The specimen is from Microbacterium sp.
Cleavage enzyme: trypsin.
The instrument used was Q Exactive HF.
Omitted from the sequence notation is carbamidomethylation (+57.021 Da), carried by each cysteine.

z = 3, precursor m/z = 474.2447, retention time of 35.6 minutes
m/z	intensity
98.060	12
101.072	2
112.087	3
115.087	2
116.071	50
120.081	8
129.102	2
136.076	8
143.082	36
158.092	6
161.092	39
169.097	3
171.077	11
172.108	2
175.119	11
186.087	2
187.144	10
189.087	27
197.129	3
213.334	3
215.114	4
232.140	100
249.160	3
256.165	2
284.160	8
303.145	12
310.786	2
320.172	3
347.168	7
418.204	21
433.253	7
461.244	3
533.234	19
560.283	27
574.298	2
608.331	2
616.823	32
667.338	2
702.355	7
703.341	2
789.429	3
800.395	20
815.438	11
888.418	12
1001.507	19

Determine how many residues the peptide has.
Number of residues: 13.

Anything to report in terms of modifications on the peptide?
No reportable modification.

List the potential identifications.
{"STLYRPAVDADGR": "99%"}

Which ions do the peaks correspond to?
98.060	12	?
101.072	2	?
112.087	3	imm. R-NH3
115.087	2	?
116.071	50	?
120.081	8	?
129.102	2	?
136.076	8	imm. Y
143.082	36	?
158.092	6	y1-NH3
161.092	39	a2
169.097	3	int(PA)
171.077	11	b2-H2O
172.108	2	?
175.119	11	y1
186.087	2	?
187.144	10	?
189.087	27	b2
197.129	3	?
213.334	3	?
215.114	4	y2-NH3
232.140	100	y2
249.160	3	?
256.165	2	?
284.160	8	b3-H2O
303.145	12	?
310.786	2	?
320.172	3	int(YR)
347.168	7	y3
418.204	21	y4
433.253	7	int(LYR)
461.244	3	?
533.234	19	y5
560.283	27	y10²⁺
574.298	2	?
608.331	2	?
616.823	32	y11²⁺
667.338	2	y12²⁺
702.355	7	?
703.341	2	y7
789.429	3	b7
800.395	20	y8
815.438	11	?
888.418	12	?
1001.507	19	?

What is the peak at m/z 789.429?
The ion at m/z 789.429 is b7, corresponding to the first 7 residues (STLYRPA), charge 1+.

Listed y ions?
y1, y2, y3, y4, y5, y7, y8, y10, y11 and y12.

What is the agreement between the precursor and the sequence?
Theoretical m/z = 474.2442, thus error = +1.1 ppm.